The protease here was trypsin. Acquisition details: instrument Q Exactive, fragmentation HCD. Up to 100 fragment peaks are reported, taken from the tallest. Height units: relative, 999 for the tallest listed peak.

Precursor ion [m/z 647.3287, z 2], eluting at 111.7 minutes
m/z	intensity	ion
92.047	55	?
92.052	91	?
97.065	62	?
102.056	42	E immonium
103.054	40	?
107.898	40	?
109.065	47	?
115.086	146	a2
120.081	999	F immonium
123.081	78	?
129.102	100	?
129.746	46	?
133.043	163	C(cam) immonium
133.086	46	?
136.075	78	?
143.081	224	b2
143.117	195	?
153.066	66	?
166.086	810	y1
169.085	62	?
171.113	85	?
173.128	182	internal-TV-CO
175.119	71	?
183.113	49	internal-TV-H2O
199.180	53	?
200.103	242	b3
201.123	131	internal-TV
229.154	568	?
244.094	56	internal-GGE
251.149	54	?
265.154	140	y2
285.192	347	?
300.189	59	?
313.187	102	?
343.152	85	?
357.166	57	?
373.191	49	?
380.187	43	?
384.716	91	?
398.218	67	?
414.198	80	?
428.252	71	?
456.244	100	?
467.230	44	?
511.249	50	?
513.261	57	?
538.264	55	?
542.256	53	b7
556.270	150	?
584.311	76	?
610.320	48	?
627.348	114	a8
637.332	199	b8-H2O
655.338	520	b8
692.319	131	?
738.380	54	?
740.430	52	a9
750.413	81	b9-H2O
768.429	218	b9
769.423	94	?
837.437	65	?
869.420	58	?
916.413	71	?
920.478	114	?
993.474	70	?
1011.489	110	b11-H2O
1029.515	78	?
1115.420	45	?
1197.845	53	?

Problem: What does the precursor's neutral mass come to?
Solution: Neutral mass = 2 × (m/z − 1.00728) = 1292.643 Da.

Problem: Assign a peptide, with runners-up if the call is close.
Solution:
1. AAGVGGEILC(+57.02)TVF - 99%

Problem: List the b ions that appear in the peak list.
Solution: b2, b3, b7, b8 and b9.